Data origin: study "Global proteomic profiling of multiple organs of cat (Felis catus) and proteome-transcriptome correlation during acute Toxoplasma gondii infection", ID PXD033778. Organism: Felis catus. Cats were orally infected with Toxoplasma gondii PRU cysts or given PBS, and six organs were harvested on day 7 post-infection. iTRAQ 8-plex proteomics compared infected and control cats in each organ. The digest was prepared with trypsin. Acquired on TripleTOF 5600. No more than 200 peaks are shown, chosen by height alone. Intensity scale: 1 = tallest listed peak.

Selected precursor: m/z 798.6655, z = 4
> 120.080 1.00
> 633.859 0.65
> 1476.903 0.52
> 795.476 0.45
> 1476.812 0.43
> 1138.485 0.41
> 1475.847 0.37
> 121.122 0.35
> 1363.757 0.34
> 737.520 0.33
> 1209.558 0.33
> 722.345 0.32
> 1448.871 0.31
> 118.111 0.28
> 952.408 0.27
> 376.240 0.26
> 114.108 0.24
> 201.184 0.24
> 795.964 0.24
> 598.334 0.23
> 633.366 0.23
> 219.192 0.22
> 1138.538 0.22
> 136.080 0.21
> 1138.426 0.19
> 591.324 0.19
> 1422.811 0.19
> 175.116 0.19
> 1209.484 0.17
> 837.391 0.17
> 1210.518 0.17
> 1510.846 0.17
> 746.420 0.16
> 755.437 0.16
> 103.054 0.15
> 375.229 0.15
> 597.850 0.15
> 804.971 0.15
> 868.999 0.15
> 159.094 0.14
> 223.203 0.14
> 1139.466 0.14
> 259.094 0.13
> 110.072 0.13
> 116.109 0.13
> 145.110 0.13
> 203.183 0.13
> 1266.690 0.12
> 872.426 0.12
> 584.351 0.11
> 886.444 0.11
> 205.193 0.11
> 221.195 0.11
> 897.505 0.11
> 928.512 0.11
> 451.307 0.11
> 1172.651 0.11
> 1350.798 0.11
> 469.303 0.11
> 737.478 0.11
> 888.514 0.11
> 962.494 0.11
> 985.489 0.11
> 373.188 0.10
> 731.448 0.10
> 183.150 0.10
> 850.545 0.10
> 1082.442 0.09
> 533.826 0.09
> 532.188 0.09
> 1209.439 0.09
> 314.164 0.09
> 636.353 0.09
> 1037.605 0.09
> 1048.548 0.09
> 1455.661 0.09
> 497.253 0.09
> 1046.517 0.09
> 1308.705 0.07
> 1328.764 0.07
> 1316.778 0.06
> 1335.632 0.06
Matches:
#1 [iTRAQ8plex]-AK[iTRAQ8plex]EEEAPLLFFVAGEDDMTDSLR (99%)
Mods: an iTRAQ 8-plex tag on the N-terminus and an iTRAQ 8-plex tag on K2
Mass error: +0.4 ppm
Matched intensity: 32%
Bond coverage: 14 of 22
From protein: Nucleoredoxin (NXN, A0ABI8ANU8)
Species: Felis catus
Fragment annotation:
reporter ion	114.108
reporter ion	116.109
reporter ion	118.111
reporter ion	121.122
y1	175.116
y3	375.229
b3++	469.303
b4++	533.826
b5++	598.334
b6++	633.859
y6	722.345
b9++	795.476
y7	837.391
b10++	868.999
y8	952.408
y10	1138.485
y11	1209.484
b6	1266.690
b7	1363.757
y13	1455.661